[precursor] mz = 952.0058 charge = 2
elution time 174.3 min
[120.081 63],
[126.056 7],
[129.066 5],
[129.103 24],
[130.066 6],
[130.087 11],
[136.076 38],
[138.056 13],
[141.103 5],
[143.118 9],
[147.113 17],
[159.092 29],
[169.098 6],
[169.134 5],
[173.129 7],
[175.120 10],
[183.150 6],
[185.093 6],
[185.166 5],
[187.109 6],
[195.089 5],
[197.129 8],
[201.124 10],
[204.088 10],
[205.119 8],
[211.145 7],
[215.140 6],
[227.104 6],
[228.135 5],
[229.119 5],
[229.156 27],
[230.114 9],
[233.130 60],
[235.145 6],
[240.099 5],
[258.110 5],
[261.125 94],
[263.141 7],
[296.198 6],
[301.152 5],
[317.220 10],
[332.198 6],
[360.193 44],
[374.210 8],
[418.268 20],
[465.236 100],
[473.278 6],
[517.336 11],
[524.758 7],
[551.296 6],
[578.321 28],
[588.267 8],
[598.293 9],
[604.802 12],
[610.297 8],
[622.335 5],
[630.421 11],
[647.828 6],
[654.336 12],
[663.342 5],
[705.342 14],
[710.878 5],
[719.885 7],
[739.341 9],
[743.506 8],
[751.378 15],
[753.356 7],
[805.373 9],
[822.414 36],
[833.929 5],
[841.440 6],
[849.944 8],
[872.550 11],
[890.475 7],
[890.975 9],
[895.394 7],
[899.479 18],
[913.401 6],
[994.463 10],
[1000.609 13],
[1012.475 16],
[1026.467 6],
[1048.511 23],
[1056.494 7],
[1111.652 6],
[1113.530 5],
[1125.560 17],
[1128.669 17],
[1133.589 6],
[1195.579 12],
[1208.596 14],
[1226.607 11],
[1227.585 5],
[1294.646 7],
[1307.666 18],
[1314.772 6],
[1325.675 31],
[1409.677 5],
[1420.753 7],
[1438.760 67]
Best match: GHSGTGIESSVLTVLPYVS
Est. probability: 0.99
Mods: none | Monoisotopic mass: 1901.9735 Da | Matched intensity: 39% | Cleavages seen: 11 of 18 | Protein: TIN-ag-RP (100144548, A0MA79) | Position in protein: 386-404 | Observed mass: 1901.997 Da
Fragment ions:
205.119,y2
465.236,y4
578.321,y5
195.089,b2
610.297,b7
739.341,b8
913.401,b10
1012.475,b11
1125.560,b12
1226.607,b13
1325.675,b14
663.342,b14++
1438.760,b15
719.885,b15++
849.944,b17++
899.479,b18++
187.109,y2-H2O
895.394,b10-H2O
994.463,b11-H2O
1208.596,b13-H2O
604.802,b13-H2O++
1307.666,b14-H2O
654.336,b14-H2O++
1420.753,b15-H2O
710.878,b15-H2O++
890.475,b18-H2O++
360.193,internal PYV
374.210,internal LPY
473.278,internal VLPY
136.076,immonium Y
890.975,b18-H2O++ isotope
Probable second peptide in the scan: FAPIHADAPPFVEM[+15.9949]SVEQEILVTGIK [z=3] - y1 147.113, y3 317.220, y4 418.268, y5 517.336, y6 630.421, y7 743.506, y8 872.550, y9 1000.609

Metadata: Biological source: Bombyx mori. Conditions of this sample: extract: HILIC glycopeptide enrichment, trypsin in-solution digest. The enzyme used for digestion was trypsin. How were the spectra acquired? On Q Exactive HF, using HCD.